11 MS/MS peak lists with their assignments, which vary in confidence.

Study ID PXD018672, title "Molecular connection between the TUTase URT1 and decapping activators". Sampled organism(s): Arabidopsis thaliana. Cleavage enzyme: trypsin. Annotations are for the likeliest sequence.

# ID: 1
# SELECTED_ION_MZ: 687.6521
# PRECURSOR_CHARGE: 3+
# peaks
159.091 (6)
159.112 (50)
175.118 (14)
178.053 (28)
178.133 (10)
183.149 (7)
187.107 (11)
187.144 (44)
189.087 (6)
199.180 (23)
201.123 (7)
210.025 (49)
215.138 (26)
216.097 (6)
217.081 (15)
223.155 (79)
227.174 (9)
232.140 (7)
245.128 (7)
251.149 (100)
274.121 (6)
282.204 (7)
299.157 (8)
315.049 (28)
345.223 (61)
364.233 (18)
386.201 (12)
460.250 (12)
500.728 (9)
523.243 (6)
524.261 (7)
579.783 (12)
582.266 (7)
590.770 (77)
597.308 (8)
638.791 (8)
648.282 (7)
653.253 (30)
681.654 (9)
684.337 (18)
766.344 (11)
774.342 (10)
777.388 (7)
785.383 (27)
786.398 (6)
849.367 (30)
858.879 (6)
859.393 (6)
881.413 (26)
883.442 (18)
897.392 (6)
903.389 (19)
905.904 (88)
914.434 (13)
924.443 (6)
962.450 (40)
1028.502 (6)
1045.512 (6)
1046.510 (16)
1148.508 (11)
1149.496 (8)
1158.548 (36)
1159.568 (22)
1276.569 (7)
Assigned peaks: 175.12 y1, 232.14 y2, 345.22 y3, 460.25 y4, 597.31 y5, 299.16 y5^2, 684.34 y6, 785.38 y7, 914.43 y8, 1158.55 y10, 579.78 y10^2, 648.28 y11^2, 849.37 y14^2, 905.90 y15^2, 962.45 y16^2, 251.15 b2, 364.23 b3, 524.26 b4, 903.39 b7, 500.73 b8^2, 1276.57 b10, 638.79 b10^2, 897.39 y8-NH3, 223.16 a2, 681.65 parent-H2O^3, 189.09 internal-TS, 199.18 internal-LI-CO, 227.17 internal-LI, 245.13 internal-PF, 274.12 internal-IC[+57.0215]
Peptide candidates: {"HLIC[+57.0215]IEDPFETSHDLGR, carrying a sodium ion in place of a proton (+21.982 Da) at an undetermined site": 0.90}

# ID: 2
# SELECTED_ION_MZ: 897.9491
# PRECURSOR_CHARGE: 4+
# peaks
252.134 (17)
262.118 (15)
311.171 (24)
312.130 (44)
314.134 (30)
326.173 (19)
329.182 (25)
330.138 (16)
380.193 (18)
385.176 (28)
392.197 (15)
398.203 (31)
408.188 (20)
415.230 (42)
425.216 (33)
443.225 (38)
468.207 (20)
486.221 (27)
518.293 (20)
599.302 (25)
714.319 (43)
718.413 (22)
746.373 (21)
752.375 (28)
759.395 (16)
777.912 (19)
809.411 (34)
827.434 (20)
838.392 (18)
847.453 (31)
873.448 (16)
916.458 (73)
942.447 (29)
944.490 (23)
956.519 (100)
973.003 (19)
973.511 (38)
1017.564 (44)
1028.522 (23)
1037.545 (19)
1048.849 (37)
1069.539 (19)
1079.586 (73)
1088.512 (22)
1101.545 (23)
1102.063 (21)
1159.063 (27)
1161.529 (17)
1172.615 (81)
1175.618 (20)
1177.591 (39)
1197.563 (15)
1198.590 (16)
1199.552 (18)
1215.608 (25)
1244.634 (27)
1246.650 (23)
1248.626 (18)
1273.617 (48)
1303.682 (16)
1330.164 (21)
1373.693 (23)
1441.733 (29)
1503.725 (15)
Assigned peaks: 746.37 y6, 956.52 y8, 1244.63 y10, 1503.73 y12, 752.38 y12^2, 916.46 y15^2, 973.00 y16^2, 1101.55 y18^2, 1159.06 y19^2, 1215.61 y20^2, 330.14 b4, 443.23 b5, 1028.52 y17-NH3^2, 312.13 b4-H2O, 425.22 b5-H2O, 415.23 a5, 311.17 internal-QIS-H2O, 314.13 internal-PTD, 329.18 internal-QIS, 486.22 internal-LDEQ, 599.30 internal-PTDATI, 973.51 y16^2 iso1
Peptide candidates: {"GANSIPTDATIDLDEQISQLMQC[+57.0215]KPLSEQQVR as its M+3 isotope": 0.45, "GANSLPTDATLDLDEQISQLMQC[+57.0215]KPLSEQQVR as its M+3 isotope": 0.45}
I/L variants: identical fragment masses.

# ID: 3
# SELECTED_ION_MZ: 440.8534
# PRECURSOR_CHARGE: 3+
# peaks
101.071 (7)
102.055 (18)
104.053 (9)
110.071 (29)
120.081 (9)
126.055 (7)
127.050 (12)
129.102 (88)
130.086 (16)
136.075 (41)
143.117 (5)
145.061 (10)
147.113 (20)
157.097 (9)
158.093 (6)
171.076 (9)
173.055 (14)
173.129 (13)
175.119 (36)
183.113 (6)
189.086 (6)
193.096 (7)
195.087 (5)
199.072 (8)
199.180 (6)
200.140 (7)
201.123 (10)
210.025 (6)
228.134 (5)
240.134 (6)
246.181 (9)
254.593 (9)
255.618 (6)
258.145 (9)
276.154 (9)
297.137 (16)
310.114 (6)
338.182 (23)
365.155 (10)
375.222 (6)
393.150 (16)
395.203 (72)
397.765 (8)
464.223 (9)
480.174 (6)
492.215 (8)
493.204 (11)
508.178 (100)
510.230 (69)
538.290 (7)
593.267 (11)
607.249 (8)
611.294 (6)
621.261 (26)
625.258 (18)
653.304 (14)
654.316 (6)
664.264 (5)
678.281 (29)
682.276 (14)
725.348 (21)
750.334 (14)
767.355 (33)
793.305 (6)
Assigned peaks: 175.12 y1, 338.18 y2, 395.20 y3, 510.23 y4, 255.62 y4^2, 625.26 y5, 682.28 y6, 158.09 y1-NH3, 493.20 y4-NH3, 607.25 y5-H2O, 664.26 y6-H2O, 199.07 b2-H2O, 393.15 b4-H2O, 508.18 b5-H2O, 254.59 b5-H2O^2, 621.26 b6-H2O, 678.28 b7-H2O, 793.31 b8-H2O, 102.06 a1, 189.09 a2, 127.05 internal-SG-H2O, 145.06 internal-SG, 173.06 internal-GD, 195.09 internal-GH, 310.11 internal-GHD, 110.07 H immonium, 136.08 Y immonium
Peptide candidates: {"ESGHDLGDN[+0.9840]GYR": 0.99}
Molecular formula: C53H77N17O23; Bond coverage: 6 of 11

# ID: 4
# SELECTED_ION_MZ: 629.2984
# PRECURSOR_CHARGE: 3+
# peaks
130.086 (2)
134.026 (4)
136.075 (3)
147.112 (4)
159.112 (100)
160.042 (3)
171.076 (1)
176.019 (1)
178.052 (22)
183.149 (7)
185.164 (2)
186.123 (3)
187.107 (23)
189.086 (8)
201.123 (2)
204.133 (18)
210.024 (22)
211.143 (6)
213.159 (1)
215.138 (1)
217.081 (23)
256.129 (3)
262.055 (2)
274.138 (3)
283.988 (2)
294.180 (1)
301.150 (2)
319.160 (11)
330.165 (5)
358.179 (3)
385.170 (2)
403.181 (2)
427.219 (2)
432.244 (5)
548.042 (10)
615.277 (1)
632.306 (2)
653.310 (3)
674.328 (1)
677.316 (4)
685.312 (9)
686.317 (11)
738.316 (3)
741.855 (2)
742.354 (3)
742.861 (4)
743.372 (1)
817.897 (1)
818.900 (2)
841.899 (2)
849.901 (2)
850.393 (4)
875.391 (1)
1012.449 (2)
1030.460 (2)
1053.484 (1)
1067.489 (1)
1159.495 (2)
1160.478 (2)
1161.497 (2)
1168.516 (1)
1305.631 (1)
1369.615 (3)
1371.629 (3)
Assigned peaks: 147.11 y1, 204.13 y2, 319.16 y3, 432.24 y4, 850.39 b7, 130.09 y1-NH3, 186.12 y2-H2O, 187.11 y2-NH3, 301.15 y3-H2O, 136.08 Y immonium
Peptide candidates: {"YETKEQAVSAMESIN[+0.9840]GK": 0.80}

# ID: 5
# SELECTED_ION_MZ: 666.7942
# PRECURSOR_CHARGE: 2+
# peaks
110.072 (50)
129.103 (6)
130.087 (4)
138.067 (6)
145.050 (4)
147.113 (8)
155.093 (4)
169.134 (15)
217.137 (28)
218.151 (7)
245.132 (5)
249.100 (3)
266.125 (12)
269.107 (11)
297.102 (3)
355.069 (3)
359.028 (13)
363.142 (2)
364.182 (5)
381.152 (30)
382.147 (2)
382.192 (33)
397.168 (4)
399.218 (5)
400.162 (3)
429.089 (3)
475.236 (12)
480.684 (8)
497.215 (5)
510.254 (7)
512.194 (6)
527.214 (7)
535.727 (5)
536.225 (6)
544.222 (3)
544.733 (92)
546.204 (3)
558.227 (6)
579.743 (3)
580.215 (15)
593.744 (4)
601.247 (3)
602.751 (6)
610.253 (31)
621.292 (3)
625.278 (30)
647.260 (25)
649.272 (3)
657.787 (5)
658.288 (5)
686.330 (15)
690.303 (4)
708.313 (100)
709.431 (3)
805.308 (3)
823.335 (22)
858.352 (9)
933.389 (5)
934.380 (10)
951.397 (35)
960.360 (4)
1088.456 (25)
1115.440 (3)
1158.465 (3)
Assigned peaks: 147.11 y1, 218.15 y2, 475.24 y4, 686.33 y6, 823.34 y7, 951.40 y8, 1088.46 y9, 544.73 y9^2, 610.25 y10^2, 245.13 b2, 382.19 b3, 510.25 b4, 647.26 b5, 858.35 b7, 1115.44 b9, 558.23 b9^2, 593.74 b10^2, 129.10 y1-H2O, 130.09 y1-NH3, 933.39 y8-H2O, 934.38 y8-NH3, 535.73 y9-H2O^2, 536.23 y9-NH3^2, 601.25 y10-H2O^2, 364.18 b3-H2O, 217.14 a2, 657.79 parent-H2O^2, 658.29 parent-NH3^2, 266.13 internal-HQ, 269.11 internal-MH, 397.17 internal-MHQ, 110.07 H immonium
Peptide candidates: {"IMHQDPNPC[+57.0215]AK with a sodium ion in place of a proton (+21.982 Da) (unlocalised)": 0.90}

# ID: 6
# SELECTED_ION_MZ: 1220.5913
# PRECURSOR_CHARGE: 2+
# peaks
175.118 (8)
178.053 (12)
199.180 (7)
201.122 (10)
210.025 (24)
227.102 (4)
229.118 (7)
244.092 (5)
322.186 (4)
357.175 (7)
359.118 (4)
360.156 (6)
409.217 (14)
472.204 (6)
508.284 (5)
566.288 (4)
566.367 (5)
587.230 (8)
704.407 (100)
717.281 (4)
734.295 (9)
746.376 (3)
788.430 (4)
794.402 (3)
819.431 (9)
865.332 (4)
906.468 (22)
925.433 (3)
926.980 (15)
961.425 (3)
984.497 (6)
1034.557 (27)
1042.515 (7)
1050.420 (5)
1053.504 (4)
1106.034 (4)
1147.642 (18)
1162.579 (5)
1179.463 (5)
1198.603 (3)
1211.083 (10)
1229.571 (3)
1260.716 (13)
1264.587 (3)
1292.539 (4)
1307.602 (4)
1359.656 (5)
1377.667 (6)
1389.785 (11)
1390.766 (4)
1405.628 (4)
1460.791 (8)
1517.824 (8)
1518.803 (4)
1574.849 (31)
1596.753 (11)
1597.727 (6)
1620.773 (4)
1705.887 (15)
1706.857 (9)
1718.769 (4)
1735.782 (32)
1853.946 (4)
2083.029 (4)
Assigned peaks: 175.12 y1, 322.19 y2, 409.22 y3, 508.28 y4, 704.41 y6, 819.43 y7, 906.47 y8, 1034.56 y9, 1147.64 y10, 1260.72 y11, 1389.79 y12, 1460.79 y13, 1517.82 y14, 1574.85 y15, 1705.89 y16, 926.98 y17^2, 984.50 y18^2, 2083.03 y19, 1106.03 y20^2, 1162.58 y21^2, 229.12 b2, 357.18 b3, 472.20 b4, 587.23 b5, 734.30 b6, 865.33 b7, 1050.42 b10, 1179.46 b11, 1292.54 b12, 1405.63 b13, 1620.77 b15, 1735.78 b16, 717.28 b6-NH3, 1718.77 b16-NH3, 201.12 a2, 1211.08 parent-H2O^2, 244.09 internal-QD, 359.12 internal-QDD
Peptide candidates: {"DLQDDFMGGAEIIKSDPVVSFR as its M+1 isotope": 0.99}
Molecular formula: C107H167N27O36S; Bond coverage: 20 of 21; From protein: Elongation factor 2 (LOS1, Q9ASR1)

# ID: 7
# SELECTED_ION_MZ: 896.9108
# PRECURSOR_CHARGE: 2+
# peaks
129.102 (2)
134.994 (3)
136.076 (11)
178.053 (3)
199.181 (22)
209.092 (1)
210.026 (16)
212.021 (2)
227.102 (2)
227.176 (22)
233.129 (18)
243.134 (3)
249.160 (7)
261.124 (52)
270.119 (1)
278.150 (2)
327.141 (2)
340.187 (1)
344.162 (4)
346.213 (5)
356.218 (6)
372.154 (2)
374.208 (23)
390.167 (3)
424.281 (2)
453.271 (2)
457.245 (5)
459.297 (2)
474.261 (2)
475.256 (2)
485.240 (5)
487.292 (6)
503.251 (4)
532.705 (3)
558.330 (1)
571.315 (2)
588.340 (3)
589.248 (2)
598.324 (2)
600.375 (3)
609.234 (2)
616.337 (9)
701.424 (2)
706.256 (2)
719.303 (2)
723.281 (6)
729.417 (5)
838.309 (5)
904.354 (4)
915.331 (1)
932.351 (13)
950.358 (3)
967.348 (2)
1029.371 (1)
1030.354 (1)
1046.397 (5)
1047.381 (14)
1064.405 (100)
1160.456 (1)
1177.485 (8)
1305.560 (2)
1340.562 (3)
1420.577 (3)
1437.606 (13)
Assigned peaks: 270.12 y2, 327.14 y3, 609.23 y6, 723.28 y7, 838.31 y8, 967.35 y9, 1064.41 y10, 532.71 y10^2, 1177.49 y11, 589.25 y11^2, 1340.56 y12, 1437.61 y13, 719.30 y13^2, 227.18 b2, 356.22 b3, 453.27 b4, 616.34 b5, 729.42 b6, 706.26 y7-NH3, 1046.40 y10-H2O, 1047.38 y10-NH3, 1160.46 y11-NH3, 1420.58 y13-NH3, 598.32 b5-H2O, 199.18 a2, 588.34 a5, 701.42 a6, 209.09 internal-EP-H2O, 227.10 internal-EP, 233.13 internal-PY-CO, 243.13 internal-LE, 261.12 internal-PY, 340.19 internal-LEP, 372.15 internal-EPY-H2O, 374.21 internal-PYI, 390.17 internal-EPY, 503.25 internal-LEPY, 136.08 Y immonium
Peptide candidates: {"LLEPYIPEDNN[-17.0265]GQGHN": 0.40, "LLEPYIPEDNNGQ[-17.0265]GHN": 0.20, "LLEPYIPEDN[-17.0265]NGQGHN": 0.15}
The doubt is over which residue is modified.

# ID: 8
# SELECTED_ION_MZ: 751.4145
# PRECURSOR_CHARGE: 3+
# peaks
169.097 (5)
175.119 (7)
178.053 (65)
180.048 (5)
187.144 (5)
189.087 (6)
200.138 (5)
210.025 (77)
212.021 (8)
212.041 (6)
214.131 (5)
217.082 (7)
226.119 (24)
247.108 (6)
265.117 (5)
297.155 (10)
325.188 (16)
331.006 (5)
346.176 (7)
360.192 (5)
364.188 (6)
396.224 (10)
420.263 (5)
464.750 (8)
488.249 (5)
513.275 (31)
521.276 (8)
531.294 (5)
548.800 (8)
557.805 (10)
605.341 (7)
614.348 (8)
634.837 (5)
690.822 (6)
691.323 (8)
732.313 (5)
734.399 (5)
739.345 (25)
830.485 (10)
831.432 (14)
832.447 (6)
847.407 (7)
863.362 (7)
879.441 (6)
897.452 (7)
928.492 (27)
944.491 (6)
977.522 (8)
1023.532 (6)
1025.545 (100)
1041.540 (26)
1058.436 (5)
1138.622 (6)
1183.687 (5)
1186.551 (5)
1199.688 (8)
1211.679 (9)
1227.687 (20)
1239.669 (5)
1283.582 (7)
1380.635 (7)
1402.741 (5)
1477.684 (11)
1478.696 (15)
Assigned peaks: 734.40 y6, 831.43 y7, 928.49 y8, 464.75 y8^2, 1025.55 y9, 513.28 y9^2, 1138.62 y10, 1239.67 y11, 1402.74 y12, 214.13 b2, 557.81 b10^2, 1227.69 b11, 614.35 b11^2, 200.14 y2-H2O, 605.34 b6-H2O, 548.80 b10-H2O^2, 1199.69 a11, 297.16 internal-APQ, 325.19 internal-PQV, 346.18 internal-VYT-H2O, 364.19 internal-VYT, 396.22 internal-APQV, 420.26 internal-PPPK, 488.25 internal-PQVY
Peptide candidates: {"GRP[+15.9949]KAPQVYTIPPPKEQMAK": 0.20, "GRPKAP[+15.9949]QVYTIPPPKEQMAK": 0.15}
The doubt is over which residue is modified.

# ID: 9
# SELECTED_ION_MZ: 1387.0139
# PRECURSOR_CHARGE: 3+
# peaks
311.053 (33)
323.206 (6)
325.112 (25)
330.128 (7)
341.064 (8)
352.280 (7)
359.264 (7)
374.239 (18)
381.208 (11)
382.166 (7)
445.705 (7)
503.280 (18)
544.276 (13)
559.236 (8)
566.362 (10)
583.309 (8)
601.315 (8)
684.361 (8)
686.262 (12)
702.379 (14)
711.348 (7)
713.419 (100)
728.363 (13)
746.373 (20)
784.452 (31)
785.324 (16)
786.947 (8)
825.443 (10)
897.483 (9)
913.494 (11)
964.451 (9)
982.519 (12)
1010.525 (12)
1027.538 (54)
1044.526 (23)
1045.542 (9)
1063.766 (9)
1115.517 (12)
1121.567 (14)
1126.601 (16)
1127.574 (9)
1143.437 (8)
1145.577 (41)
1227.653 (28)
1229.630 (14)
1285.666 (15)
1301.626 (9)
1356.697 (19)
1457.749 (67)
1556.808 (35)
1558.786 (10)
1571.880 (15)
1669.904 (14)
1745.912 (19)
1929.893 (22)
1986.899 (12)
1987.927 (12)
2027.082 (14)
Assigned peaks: 374.24 y3, 503.28 y4, 713.42 y6, 784.45 y7, 913.49 y8, 1027.54 y9, 1126.60 y10, 1227.65 y11, 1356.70 y12, 1457.75 y13, 1556.81 y14, 1669.90 y15, 1044.53 b9, 1145.58 b10, 1929.89 b17, 1127.57 b10-H2O, 330.13 internal-AEE, 686.26 internal-PSEDEQ, 702.38 internal-PEKVFT
Peptide candidates: {"SINEPEKVFTPSEDEQVSAAEEALVTETVNEAPIEVQK as its M+2 isotope": 0.85}
Molecular formula: C179H286N44O69; Bond coverage: 15 of 37

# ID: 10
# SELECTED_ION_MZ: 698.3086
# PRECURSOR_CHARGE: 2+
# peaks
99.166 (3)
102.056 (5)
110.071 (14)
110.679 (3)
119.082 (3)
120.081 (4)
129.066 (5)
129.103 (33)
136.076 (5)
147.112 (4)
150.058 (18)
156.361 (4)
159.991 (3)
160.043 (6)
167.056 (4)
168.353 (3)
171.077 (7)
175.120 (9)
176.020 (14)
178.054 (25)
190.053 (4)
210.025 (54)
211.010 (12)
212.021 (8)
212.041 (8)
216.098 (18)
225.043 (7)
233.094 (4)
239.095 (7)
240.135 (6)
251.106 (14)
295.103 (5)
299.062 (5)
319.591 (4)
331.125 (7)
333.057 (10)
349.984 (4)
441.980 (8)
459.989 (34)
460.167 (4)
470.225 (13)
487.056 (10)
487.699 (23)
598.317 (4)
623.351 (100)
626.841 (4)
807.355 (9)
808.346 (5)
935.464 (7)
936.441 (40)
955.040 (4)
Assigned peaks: 150.06 y1, 251.11 y2, 807.36 y8, 216.10 b2, 331.13 b3, 460.17 b4, 233.09 y2-H2O, 102.06 E immonium
Peptide candidates: {"TNDEKPGTVDSTM as its M+1 isotope": 0.90}
Molecular formula: C55H91N15O25S; Bond coverage: 6 of 12

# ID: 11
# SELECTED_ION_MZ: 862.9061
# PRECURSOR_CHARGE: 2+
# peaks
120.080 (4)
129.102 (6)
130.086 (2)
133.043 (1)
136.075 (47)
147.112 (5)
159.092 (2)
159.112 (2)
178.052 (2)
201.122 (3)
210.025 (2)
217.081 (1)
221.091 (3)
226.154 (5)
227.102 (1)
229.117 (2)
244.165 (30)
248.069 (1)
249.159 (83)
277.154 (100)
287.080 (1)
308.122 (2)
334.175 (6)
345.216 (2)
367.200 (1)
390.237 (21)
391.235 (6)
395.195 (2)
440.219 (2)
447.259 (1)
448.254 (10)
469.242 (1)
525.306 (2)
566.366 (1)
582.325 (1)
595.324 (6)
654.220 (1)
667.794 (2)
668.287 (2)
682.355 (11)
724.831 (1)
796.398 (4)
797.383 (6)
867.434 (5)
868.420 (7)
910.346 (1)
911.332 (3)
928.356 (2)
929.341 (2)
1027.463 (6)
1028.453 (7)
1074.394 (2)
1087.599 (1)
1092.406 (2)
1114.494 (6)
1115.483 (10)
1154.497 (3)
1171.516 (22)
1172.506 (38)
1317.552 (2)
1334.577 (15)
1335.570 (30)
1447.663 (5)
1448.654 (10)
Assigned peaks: 147.11 y1, 244.17 y2, 391.24 y3, 448.25 y4, 595.32 y5, 682.36 y6, 797.38 y7, 868.42 y8, 1028.45 y9, 1115.48 y10, 1172.51 y11, 1335.57 y12, 668.29 y12^2, 1448.65 y13, 724.83 y13^2, 277.15 b2, 390.24 b3, 1334.58 b12, 129.10 y1-H2O, 130.09 y1-NH3, 226.15 y2-H2O, 1154.50 y11-H2O, 1317.55 b12-NH3, 249.16 a2, 221.09 internal-YG, 248.07 internal-SC[+57.0215], 308.12 internal-YGS, 334.18 internal-LYG, 440.22 internal-YLY, 120.08 F immonium, 133.04 C(cam) immonium, 136.08 Y immonium
Peptide candidates: {"LYLYGSC[+57.0215]AN[+0.9840]SFGFPK": 0.95}
Molecular formula: C81H113N17O23S; Bond coverage: 13 of 14